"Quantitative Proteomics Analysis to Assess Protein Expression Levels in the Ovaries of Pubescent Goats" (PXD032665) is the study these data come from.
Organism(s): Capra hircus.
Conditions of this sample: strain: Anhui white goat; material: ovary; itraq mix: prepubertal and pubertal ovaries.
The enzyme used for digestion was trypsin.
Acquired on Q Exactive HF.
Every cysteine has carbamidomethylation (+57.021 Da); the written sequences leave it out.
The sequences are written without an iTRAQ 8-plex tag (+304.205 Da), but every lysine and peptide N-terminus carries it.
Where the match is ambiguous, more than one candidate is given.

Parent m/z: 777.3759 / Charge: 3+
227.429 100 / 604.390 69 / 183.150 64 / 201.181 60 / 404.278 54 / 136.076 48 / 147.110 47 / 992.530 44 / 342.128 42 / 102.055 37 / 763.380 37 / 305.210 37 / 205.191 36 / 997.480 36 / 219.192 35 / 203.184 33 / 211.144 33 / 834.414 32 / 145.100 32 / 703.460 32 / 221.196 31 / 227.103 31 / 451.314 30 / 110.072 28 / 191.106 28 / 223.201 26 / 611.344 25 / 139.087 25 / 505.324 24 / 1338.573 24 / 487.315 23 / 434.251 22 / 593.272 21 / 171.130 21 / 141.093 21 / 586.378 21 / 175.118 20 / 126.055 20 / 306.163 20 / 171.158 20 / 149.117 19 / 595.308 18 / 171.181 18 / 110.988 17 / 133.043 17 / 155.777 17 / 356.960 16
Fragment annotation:
- 102.055: Imm-E
- 133.043: Imm-C(cam)
- 136.076: Imm-Y
- 175.118: y(1)
- 305.210: tag ion
- 306.163: y(2)
- 342.128: int PED
- 404.278: b(1)
- 487.315: b(2)-18
- 505.324: b(2)
- 586.378: b(3)-18
- 593.272: y(5)
- 604.390: b(3)
- 703.460: b(4)
- 763.380: y(7)
- 834.414: y(8)
- 992.530: b(6)
- 997.480: y(9)
- 1338.573: y(12)
Ranked matches:
1. VTVVCEPEDYAAVASEMR [0.99]
Formula: C92[13C]7H160N25[15N]O34S2 | Cleavages seen: 11 of 17 | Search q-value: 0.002 | Protein match: Bifunctional purine biosynthesis protein ATIC (ATIC, A0A452F6I8) | Species: Capra hircus | Order taken from the database: C5-E6, P7-D9, A12-V13, A14-E16